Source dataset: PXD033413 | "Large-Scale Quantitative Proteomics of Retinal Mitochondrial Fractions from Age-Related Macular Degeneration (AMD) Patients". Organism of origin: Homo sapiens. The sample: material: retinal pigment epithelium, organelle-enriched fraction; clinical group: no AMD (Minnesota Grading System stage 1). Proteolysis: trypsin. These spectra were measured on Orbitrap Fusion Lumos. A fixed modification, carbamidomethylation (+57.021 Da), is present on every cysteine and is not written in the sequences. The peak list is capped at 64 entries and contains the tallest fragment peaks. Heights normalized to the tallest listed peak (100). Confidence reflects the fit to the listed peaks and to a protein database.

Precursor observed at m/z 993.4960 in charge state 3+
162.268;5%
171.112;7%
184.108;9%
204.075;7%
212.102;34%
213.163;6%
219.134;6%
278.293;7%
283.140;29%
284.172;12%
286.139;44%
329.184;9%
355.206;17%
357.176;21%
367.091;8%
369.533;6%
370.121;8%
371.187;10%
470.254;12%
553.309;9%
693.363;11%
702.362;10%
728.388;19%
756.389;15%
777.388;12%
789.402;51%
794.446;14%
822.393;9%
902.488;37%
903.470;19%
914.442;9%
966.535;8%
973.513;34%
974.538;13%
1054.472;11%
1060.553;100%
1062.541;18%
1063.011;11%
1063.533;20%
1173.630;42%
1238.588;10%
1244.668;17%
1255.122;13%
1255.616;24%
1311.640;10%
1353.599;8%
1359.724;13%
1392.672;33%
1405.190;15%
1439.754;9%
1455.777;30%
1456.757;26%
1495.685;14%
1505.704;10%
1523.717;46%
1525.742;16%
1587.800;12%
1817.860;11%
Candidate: VADALTNAVAHVDDMPNALSALSD(-h2o)LHAHK (80%) / VADALTNAVAHVDDMPNALSALS(-h2o)DLHAHK (5%) / none of these (15%)
Organism: Homo sapiens | Observed mass: 2977.466 Da
Fragment annotation, taking the likeliest candidate: {"b2": 171.112, "PN-CO internal": 184.108, "PN internal": 212.102, "PNA internal": 283.140, "y2": 284.172, "b3": 286.139, "a4": 329.184, "y3": 355.206, "b4": 357.176, "b5": 470.254, "b6-H2O": 553.309, "y6": 702.362, "y14^2": 728.388, "b8": 756.389, "y7": 789.402, "y8": 902.488, "y9": 973.513, "y10": 1060.553, "b11": 1063.533, "y11": 1173.630, "y12": 1244.668, "y24^2": 1255.122, "y24^2 M+1": 1255.616, "y25^2": 1311.640, "b14": 1392.672, "y14": 1455.777, "b15-H2O": 1505.704, "b15": 1523.717}